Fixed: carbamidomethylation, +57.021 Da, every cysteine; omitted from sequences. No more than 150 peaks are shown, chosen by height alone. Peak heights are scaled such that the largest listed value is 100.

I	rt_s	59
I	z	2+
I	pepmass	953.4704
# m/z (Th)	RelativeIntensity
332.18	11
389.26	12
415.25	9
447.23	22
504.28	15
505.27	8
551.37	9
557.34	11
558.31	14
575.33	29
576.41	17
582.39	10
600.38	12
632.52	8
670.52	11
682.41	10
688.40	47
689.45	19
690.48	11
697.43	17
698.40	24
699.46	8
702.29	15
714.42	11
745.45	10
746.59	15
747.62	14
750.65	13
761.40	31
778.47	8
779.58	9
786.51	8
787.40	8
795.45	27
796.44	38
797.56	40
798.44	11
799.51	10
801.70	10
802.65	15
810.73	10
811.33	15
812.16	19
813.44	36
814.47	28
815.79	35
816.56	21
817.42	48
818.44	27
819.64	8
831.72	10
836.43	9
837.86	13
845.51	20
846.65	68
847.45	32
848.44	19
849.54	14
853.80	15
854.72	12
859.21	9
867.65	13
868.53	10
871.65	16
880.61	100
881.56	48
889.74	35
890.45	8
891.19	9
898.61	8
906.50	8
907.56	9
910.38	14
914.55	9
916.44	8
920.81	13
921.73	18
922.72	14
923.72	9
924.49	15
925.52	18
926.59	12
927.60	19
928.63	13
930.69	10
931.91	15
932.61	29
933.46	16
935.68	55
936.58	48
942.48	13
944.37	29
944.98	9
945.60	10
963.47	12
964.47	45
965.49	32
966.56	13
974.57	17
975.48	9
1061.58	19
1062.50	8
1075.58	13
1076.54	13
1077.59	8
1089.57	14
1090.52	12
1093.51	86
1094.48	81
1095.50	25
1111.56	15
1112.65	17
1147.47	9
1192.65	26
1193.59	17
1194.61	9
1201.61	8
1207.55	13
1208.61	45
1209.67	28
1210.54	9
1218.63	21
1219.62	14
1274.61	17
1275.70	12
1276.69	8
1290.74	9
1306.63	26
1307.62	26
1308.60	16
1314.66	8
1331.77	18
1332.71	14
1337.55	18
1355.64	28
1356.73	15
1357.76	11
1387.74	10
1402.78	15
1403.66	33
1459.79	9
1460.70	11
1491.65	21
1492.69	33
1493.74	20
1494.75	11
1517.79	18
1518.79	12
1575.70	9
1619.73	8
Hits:
- AQITHFFEHYKDLEK 99%
PTMs: none
Chemical formula: C89H128N22O25
Calculated mass: 1904.9421 Da
Error: -8.3 ppm
Intensity explained: 25%
Backbone bonds with an ion: 11 of 14
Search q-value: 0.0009
Neutral mass: 1904.926 Da
Stretches of unproven order: A1-I3, L13-E14
Fragment ions: 389.26: y3; 504.28: y4; 551.37: b5; 632.52: y5; 698.40: b6; 699.46: b6 M+1; 795.45: y6; 797.56: y12^2; 845.51: b7; 880.61: b14^2; 932.61: y7; 933.46: y7 M+1; 974.57: b8; 975.48: b8 M+1; 1061.58: y8; 1062.50: y8 M+1; 1093.51: b9-H2O; 1111.56: b9; 1208.61: y9; 1209.67: y9 M+1; 1274.61: b10; 1275.70: b10 M+1; 1355.64: y10; 1356.73: y10 M+1; 1402.78: b11; 1492.69: y11; 1493.74: y11 M+1; 1517.79: b12; 1518.79: b12 M+1

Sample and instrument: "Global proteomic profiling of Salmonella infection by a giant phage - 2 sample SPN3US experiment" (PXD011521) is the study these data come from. The digest was prepared with trypsin. The mass spectrometer was LTQ Orbitrap Velos. Fragment masses are of low resolution, good to about 0.5 m/z.